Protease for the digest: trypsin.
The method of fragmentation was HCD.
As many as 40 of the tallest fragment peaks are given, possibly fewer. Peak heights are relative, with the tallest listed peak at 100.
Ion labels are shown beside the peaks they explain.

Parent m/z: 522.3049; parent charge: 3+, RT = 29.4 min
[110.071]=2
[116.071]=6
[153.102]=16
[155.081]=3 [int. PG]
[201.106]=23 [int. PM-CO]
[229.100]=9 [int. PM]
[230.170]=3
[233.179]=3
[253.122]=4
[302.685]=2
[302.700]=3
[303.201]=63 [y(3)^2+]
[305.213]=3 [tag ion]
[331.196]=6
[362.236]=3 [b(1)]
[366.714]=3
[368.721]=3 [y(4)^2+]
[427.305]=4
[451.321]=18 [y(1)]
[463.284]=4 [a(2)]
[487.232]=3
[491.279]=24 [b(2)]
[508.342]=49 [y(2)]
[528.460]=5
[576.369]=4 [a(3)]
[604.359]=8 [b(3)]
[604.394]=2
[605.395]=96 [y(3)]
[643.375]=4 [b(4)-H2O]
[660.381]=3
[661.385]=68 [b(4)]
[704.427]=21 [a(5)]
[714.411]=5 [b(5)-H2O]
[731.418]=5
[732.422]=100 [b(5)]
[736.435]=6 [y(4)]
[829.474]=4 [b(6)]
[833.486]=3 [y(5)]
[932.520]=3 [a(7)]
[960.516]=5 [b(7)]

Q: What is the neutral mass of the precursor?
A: Mass (neutral) 1563.893 Da, computed as (m/z − 1.00728) × 3.

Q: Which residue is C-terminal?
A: Residue: lysine (K).

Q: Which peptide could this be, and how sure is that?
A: [TMTpro]-GQ[Deamidated]IGAPMPGK[TMTpro], confident, 99%

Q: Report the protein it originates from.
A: Pyruvate carboxylase, mitochondrial (Pc, Q05920), residues 1110 to 1119 (not unique: other genes encoding it, 1).

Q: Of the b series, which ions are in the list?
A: b1, b2, b3, b4, b5, b6 and b7.

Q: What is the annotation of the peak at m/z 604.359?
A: Peak m/z 604.359 -> b(3): the first 3 residues (GQI), charge 1+.